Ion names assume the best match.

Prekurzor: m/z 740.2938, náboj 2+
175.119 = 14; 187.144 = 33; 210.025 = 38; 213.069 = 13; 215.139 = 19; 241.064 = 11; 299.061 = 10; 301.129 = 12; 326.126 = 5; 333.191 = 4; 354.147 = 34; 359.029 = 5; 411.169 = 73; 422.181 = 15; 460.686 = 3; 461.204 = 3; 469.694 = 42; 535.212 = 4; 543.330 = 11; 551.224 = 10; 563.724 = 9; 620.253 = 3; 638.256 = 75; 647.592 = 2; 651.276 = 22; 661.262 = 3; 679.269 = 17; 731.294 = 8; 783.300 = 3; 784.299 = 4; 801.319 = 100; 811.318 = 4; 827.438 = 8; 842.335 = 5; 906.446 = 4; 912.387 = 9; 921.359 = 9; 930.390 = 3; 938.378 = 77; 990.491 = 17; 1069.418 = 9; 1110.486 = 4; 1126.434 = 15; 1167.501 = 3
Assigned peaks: y1 = 175.119, a2 = 213.069, b2 = 241.064, HY internal = 301.129, GMH internal = 326.126, b3 = 354.147, b4 = 411.169, y3 = 422.181, y7-H2O^2 = 460.686, y7^2 = 469.694, y8^2 = 535.212, y4 = 551.224, y9^2 = 563.724, y5 = 638.256, a6 = 651.276, b6-H2O = 661.262, b6 = 679.269, precursor-H2O^2 = 731.294, y6-NH3 = 784.299, y6 = 801.319, b7 = 842.335, y7-NH3 = 921.359, y7 = 938.378, y8 = 1069.418, y9 = 1126.434
Peptide call: C[Pyro-carbamidomethyl]PIGMHYSEC[Carbamidomethyl]SR (75%)
Neutral mass: 1478.573 Da

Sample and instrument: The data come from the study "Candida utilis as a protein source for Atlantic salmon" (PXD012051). Sampled organism(s): Salmo salar. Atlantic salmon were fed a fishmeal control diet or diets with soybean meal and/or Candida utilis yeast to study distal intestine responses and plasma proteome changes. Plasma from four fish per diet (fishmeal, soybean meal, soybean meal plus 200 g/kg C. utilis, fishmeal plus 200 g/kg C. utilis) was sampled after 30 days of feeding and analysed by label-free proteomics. The sample: material: blood plasma. Enzyme used for proteolysis: trypsin. The mass spectrometer used for acquisition was Q Exactive.